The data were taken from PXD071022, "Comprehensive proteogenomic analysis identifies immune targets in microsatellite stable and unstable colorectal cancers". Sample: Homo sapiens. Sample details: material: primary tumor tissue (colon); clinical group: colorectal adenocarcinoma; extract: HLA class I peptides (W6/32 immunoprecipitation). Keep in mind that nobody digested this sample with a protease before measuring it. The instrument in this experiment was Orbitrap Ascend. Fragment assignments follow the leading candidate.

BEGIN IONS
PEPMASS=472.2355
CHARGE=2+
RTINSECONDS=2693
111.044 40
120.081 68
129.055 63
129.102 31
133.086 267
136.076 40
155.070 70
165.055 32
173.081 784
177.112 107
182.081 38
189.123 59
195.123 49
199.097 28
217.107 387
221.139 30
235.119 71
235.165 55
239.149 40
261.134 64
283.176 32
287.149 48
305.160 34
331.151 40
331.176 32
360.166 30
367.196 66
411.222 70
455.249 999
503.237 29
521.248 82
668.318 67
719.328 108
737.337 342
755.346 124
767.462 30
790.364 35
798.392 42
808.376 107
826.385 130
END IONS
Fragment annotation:
120.081: F immonium
189.123: y2
217.107: b2-H2O
235.119: b2
331.151: b3-H2O
503.237: b5-H2O
521.248: b5
668.318: b6
737.337: b7-H2O
755.346: b7
798.392: a8
808.376: b8-H2O
826.385: b8
Proposed sequence: HPNATFSAV
Estimated confidence: 99%
PTMs: none; Monoisotopic mass: 942.4559 Da; Backbone bonds with an ion: 5 of 8; Precursor neutral mass: 942.456 Da